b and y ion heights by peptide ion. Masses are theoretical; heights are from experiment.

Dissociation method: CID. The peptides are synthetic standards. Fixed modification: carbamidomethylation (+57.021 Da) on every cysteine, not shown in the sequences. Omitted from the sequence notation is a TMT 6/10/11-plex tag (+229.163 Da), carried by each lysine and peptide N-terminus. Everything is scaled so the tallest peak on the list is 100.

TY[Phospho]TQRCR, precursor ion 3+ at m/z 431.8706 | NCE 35
168.08  2 y2^2
175.12  28 y1
246.13  58 y3^2
310.16  12 y4^2
331.22  21 b1
335.15  60 y2
360.68  5 y5^2
480.23  75 b5^2
482.20  7 y6^2
491.25  7 y3
560.25  100 b6^2
574.25  54 b2
619.31  7 y4
675.30  14 b3
720.36  2 y5
803.35  16 b4

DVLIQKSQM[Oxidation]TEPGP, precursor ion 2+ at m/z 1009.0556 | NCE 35
345.20  5 b1
444.27  2 b2
557.35  5 b3
621.89  1 b7^2
670.43  6 b4
685.92  4 b8^2
759.44  5 b9^2
798.49  4 b5
809.97  7 b10^2
836.96  1 y13^2
862.36  1 y8
874.49  100 b11^2
923.01  3 b12^2
951.52  24 b13^2
1155.75  4 b6
1219.62  2 y9
1242.78  2 b7
1347.68  2 y10
1370.84  2 b8
1460.76  2 y11
1672.91  1 y13
1747.97  3 b11

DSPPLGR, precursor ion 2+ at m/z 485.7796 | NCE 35
175.12  35 y1
221.64  1 y4^2
232.14  5 y2
270.17  2 y5^2
313.68  13 y6^2
345.22  74 y3
432.23  34 b2
442.28  45 y4
529.28  5 b3
539.33  28 y5
626.36  100 y6
739.42  26 b5
796.44  34 b6

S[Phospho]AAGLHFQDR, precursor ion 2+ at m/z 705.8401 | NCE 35
290.15  14 y2
397.17  44 b1
408.21  3 y6^2
418.20  25 y3
423.71  6 b6^2
436.72  3 y7^2
468.21  13 b2
472.24  7 y8^2
497.24  7 b7^2
507.76  16 y9^2
539.24  52 b3
561.27  27 b8^2
565.27  68 y4
596.26  47 b4
618.78  34 b9^2
702.33  1 y5
709.35  4 b5
815.42  31 y6
846.41  45 b6
872.44  90 y7
943.47  60 y8
993.48  20 b7
1014.51  100 y9
1121.53  12 b8
1236.56  94 b9

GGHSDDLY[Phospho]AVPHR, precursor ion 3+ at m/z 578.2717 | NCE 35
175.12  5 y1
241.14  2 b3^2
284.66  2 b4^2
287.19  1 b1
312.18  2 y2
342.17  14 b5^2
344.21  2 b2
399.68  61 b6^2
409.23  78 y3
411.69  5 y6^2
456.22  24 b7^2
468.23  11 y7^2
481.27  11 b3
508.30  15 y4
525.74  7 y8^2
568.30  7 b4
613.26  100 b9^2
626.77  5 y10^2
662.79  19 b10^2
683.33  6 b5
695.30  2 y11^2
723.81  2 y12^2
779.85  11 b12^2
798.36  12 b6
822.37  18 y6
911.44  3 b7
935.45  6 y7
1050.48  4 y8
1324.58  2 b10

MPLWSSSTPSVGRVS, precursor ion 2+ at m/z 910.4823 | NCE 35
361.21  33 b1
418.24  3 y4
458.26  3 b2
517.31  4 y5
571.35  13 b3
604.34  2 y6
701.39  23 y7
757.43  14 b4
802.44  6 y8
808.43  29 b13^2
844.46  18 b5
857.96  22 b14^2
889.47  6 y9
931.49  5 b6
976.51  13 y10
1018.52  6 b7
1063.54  31 y11
1119.57  17 b8
1249.62  18 y12
1303.66  2 b10
1362.70  4 y13
1402.72  4 b11
1459.75  100 b12

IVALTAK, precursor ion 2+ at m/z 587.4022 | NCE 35
331.23  1 y4^2
343.25  64 b1
376.28  34 y1
442.32  54 b2
447.31  31 y2
513.36  51 b3
548.36  57 y3
626.44  40 b4
661.44  38 y4
727.49  22 b5
732.48  76 y5
798.53  11 b6
831.55  100 y6

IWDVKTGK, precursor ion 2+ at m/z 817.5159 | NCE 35
343.25  21 b1
376.28  35 y1
433.30  8 y2
446.31  2 y4^2
495.84  81 y5^2
529.33  9 b2
534.34  19 y3
550.85  2 b5^2
553.35  7 y6^2
601.37  7 b6^2
644.36  100 b3
646.39  21 y7^2
743.43  19 b4
891.60  19 y4
990.67  83 y5
1100.69  16 b5
1105.70  18 y6
1201.73  4 b6
1258.76  9 b7
1291.78  45 y7

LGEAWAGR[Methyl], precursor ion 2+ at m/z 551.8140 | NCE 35
189.13  31 y1
246.16  4 y2
287.66  3 y5^2
317.19  13 y3
343.25  60 b1
380.69  1 y7^2
400.28  20 b2
503.27  20 y4
529.32  100 b3
574.31  73 y5
600.36  52 b4
703.35  10 y6
760.37  70 y7
786.43  28 b5
857.47  30 b6
914.49  28 b7